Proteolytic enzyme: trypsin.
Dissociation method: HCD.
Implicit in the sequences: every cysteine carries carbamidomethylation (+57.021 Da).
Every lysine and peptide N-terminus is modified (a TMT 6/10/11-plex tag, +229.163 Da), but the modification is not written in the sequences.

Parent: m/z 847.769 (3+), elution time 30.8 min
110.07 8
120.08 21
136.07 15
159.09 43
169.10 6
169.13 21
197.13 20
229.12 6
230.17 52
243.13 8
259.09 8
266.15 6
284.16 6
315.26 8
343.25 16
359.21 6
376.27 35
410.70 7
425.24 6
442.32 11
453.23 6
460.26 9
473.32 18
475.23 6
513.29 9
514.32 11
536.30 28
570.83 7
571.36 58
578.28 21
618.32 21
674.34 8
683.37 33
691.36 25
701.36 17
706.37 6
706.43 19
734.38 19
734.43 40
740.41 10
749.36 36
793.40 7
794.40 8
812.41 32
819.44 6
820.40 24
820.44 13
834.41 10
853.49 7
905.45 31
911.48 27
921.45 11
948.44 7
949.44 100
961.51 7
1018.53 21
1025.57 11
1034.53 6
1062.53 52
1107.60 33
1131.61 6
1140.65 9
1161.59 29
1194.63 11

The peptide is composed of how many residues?
The peptide is 17 residues long.

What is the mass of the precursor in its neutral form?
It comes to 2540.285 Da, via (m/z − 1.00728) × 3.

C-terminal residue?
Lysine, K.

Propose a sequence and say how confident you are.
STCLEELVWSPVVEFCK (confident, 99%)

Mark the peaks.
949.44: b6, 230.17: whole tag, 1062.53: b7, 159.09: imm(W), 376.27: y1, 683.37: y3, 1107.60: y7, 812.41: y4, 1161.59: b8, 536.30: y2, 911.48: y5, 691.36: b4, 820.40: b5, 169.13: internal PV-CO, 120.08: imm(F), 578.28: b3, 197.13: internal PV, 921.45: a6, 1194.63: y8, 259.09: internal EE, 794.40: y4-H2O, 243.13: internal LE, 266.15: internal SPV-H2O, 229.12: internal VE, 284.16: internal SPV, 1034.53: a7, 425.24: internal PVVE
Probably co-isolated: NVFDEAILAALEPPETQPK/3 at m/z 847.47, with 473.32: y2, 834.41: b5, 905.45: b6, 1018.53: b7, 1025.57: y7